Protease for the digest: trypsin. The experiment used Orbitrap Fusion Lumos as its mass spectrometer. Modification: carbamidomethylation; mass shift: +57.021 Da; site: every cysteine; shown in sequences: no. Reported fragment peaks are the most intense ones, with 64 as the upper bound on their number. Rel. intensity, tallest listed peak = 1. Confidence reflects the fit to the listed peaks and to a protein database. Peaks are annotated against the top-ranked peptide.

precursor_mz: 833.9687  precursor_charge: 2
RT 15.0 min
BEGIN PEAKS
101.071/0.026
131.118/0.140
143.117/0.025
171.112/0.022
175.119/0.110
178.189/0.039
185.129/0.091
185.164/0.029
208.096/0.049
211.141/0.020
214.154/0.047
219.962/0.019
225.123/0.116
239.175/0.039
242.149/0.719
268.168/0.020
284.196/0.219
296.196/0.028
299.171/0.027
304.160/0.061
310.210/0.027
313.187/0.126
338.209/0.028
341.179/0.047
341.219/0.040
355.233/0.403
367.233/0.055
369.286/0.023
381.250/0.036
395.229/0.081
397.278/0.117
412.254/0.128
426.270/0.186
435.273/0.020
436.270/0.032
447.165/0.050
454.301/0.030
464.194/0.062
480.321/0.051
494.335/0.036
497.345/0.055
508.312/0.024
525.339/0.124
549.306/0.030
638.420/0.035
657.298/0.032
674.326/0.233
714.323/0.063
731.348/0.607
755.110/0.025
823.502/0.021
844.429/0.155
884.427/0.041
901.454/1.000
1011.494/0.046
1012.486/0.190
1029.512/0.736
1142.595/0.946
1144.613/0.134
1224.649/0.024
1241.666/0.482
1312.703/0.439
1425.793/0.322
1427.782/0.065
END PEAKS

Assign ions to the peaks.
175.119 [y1], 304.160 [y2], 464.194 [y3], 674.326 [y5], 731.348 [y6], 844.429 [y7], 901.454 [y8], 1029.512 [y9], 1142.595 [y10], 1241.666 [y11], 1312.703 [y12], 1425.793 [y13], 242.149 [b2], 355.233 [b3], 426.270 [b4], 525.339 [b5], 638.420 [b6], 823.502 [b8], 447.165 [y3-NH3], 657.298 [y5-NH3], 714.323 [y6-NH3], 884.427 [y8-NH3], 1011.494 [y9-H2O], 1012.486 [y9-NH3], 1224.649 [y11-NH3], 225.123 [b2-NH3], 338.209 [b3-NH3], 508.312 [b5-NH3], 214.154 [a2], 497.345 [a5], 143.117 [internal AV-CO], 171.112 [internal AV], 185.129 [internal LA], 284.196 [internal LAV], 299.171 [internal LQG], 313.187 [internal QLA], 341.219 [internal VLQ], 381.250 [internal LGPL], 397.278 [internal LAVL], 412.254 [internal QLAV], 101.071 [imm(Q)]

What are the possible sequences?
LQLAVLQGLGPLCER
Estimated confidence: high, 99%

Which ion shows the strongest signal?
The peak at m/z 901.454 is the ion y8, which here means the last 8 residues (GLGPLCER), charge 1+.

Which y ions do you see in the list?
y1, y2, y3, y5, y6, y7, y8, y9, y10, y11, y12 and y13.

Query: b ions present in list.
b2, b3, b4, b5, b6 and b8.